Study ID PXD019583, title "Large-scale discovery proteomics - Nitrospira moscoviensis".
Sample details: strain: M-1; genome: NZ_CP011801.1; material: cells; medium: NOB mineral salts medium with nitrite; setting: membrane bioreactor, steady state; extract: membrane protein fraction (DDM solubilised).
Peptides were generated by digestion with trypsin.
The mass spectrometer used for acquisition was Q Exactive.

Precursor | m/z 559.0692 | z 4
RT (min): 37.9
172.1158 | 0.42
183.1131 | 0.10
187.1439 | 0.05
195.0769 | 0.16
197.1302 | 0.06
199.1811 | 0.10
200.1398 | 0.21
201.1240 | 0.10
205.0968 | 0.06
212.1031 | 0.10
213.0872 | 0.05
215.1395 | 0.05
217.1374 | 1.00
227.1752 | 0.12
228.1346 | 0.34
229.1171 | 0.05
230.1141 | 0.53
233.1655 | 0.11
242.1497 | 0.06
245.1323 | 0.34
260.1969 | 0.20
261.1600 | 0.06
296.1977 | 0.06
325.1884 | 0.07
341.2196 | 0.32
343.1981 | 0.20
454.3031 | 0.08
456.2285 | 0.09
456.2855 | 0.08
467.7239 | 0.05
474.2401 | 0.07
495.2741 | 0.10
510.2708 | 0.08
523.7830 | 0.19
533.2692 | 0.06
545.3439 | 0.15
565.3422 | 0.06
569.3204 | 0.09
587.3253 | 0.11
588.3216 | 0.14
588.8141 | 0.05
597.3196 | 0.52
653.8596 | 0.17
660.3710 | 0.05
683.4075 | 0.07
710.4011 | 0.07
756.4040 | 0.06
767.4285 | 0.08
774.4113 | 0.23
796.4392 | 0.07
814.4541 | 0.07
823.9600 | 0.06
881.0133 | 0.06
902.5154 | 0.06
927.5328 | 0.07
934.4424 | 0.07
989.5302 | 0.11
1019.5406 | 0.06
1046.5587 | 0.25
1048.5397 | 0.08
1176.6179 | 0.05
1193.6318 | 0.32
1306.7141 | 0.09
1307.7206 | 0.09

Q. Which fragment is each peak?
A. 260.1969 is y2 +IK, 545.3439 is y4 +RE, 660.3710 is y5 +D, 774.4113 is y6 +N, 902.5154 is y7 +K, 989.5302 is y8 +S, 495.2741 is y8++, 1046.5587 is y9 +G, 523.7830 is y9++, 1193.6318 is y10 +F, 597.3196 is y10++, 1306.7141 is y11 +I, 653.8596 is y11++, 710.4011 is y12++ +L, 767.4285 is y13++ +N, 823.9600 is y14++ +L, 245.1323 is b2 +ML, 474.2401 is b4 +TQ, 587.3253 is b5 +L, 814.4541 is b7 +LN, 927.5328 is b8 +L, 756.4040 is y6-H2O, 1176.6179 is y10-NH3, 588.3216 is y10-H2O++, 588.8141 is y10-NH3++, 456.2285 is b4-H2O, 569.3204 is b5-H2O, 796.4392 is b7-H2O, 217.1374 is a2, 187.1439 is internal LT-CO, 197.1302 is internal LT-H2O, 199.1811 is internal LL-CO, 200.1398 is internal LN-CO, 205.0968 is internal FG, 212.1031 is internal TQ-H2O, 215.1395 is internal LT, 227.1752 is internal LL, 228.1346 is internal LN, 230.1141 is internal TQ, 233.1655 is internal IF-CO, 242.1497 is internal QL, 261.1600 is internal IF, 325.1884 is internal LTQ-H2O, 341.2196 is internal LLN, 343.1981 is internal LTQ, 454.3031 is internal LLNL, 456.2855 is internal LTQL, 1307.7206 is y11 13C

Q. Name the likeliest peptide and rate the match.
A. MLTQLLNLIFGSKNDREIK - near certain, 99%

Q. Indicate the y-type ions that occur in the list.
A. y2, y4, y5, y6, y7, y8, y9, y10, y11, y12, y13 and y14.

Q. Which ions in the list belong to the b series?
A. b2, b4, b5, b7 and b8.

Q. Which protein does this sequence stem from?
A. Protein translocase subunit SecA (secA, A0A0K2G7Q5), residues 1 to 19.

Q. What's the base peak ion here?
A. You are looking at a2 at m/z 217.1374, which corresponds to the first 2 residues (ML), charge 1+, minus CO.